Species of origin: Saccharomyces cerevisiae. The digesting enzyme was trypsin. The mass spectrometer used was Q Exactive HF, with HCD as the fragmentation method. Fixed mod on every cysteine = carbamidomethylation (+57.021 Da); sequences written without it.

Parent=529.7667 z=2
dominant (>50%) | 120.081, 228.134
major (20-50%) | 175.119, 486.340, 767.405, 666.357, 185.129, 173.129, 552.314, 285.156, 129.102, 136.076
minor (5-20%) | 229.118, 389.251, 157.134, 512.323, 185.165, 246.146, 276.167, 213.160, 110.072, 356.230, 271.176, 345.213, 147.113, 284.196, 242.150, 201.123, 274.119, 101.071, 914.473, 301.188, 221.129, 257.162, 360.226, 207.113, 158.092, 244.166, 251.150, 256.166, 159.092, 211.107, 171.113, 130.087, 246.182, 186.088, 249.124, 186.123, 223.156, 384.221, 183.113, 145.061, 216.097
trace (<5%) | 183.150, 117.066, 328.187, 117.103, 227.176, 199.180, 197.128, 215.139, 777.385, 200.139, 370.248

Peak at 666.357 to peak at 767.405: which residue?
The match is threonine (T): gap 101.048, residue mass 101.048.

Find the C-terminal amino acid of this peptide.
R = arginine.

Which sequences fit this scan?
GSFTNYITR (99%)

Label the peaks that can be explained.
{"y1": 175.119, "y2": 276.167, "y3": 389.251, "y4": 552.314, "y5": 666.357, "y6": 767.405, "y7": 914.473, "b2": 145.061, "y1-NH3": 158.092, "b3-H2O": 274.119, "a2": 117.066, "immonium F": 120.081, "immonium Y": 136.076}

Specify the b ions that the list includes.
b2.